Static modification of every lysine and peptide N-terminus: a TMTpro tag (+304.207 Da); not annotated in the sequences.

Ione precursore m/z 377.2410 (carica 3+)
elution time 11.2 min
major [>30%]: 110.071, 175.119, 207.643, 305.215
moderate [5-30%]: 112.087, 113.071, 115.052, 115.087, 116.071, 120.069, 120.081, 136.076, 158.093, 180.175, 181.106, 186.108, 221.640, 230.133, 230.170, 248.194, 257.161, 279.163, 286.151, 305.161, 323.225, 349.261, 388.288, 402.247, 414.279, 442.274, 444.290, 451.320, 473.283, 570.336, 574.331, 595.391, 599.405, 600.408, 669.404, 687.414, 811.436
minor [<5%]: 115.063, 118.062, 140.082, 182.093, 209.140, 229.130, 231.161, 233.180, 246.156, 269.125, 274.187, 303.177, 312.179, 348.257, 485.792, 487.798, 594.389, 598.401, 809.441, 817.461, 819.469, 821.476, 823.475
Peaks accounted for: y1 at 175.119, y2 at 303.177, y3 at 402.247, y4 at 473.283, y5 at 570.336, y6 at 669.404, b1 2+ at 231.161, b5 2+ at 414.279, y1-NH3 at 158.093, y2-NH3 at 286.151, imm. R-NH3 at 112.087, whole tag at 305.215
Top hit: RVPAVQR - 99%
Calculated monoisotopic mass: 1128.7052 Da; Precursor error: -3.6 ppm; Cleavages seen: 6 of 6; Source protein: Protein capicua homolog (CIC, Q96RK0); Species: Homo sapiens; Observed mass: 1128.701 Da

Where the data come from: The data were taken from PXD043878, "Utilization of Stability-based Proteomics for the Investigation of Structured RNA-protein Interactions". The sample under study is from Homo sapiens. Experimental condition: strain: LNCaP; material: nuclear lysate. Protease: trypsin. Fragmentation: HCD; instrument: Orbitrap Exploris 480.